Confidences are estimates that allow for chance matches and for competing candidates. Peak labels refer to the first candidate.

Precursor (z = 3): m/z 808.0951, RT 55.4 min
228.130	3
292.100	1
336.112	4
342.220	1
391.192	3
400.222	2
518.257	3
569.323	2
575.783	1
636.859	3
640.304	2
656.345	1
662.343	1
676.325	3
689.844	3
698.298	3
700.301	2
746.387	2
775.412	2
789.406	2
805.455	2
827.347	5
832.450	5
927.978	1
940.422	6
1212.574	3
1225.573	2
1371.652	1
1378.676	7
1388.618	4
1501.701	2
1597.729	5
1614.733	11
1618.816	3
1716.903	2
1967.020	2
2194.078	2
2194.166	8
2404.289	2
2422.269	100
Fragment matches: b6 = 569.323 | b11++ = 575.783 | y11++ = 636.859 | y5 = 662.343 | b13++ = 689.844 | b14++ = 746.387 | b8 = 805.455 | y7 = 832.450 | b13 = 1378.676 | y15 = 1716.903 | y17 = 1967.020 | y20 = 2194.166 | precursor = 2422.269
Matches:
#1 VEAGVLHVSEEVEIVGIKEETR [strong]
Formula: C105H176N28O37
Calculated monoisotopic mass: 2421.2751 Da
Precursor mass error: -4.8 ppm
Explained intensity: 63%
Backbone bonds with an ion: 10 of 21
Precursor neutral mass: 2421.263 Da
Residues whose order the peaks leave open: V1-E2, A3-V5, S9-E11, V12-E13, G16-I17, K18-R22

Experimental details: The digesting enzyme was trypsin.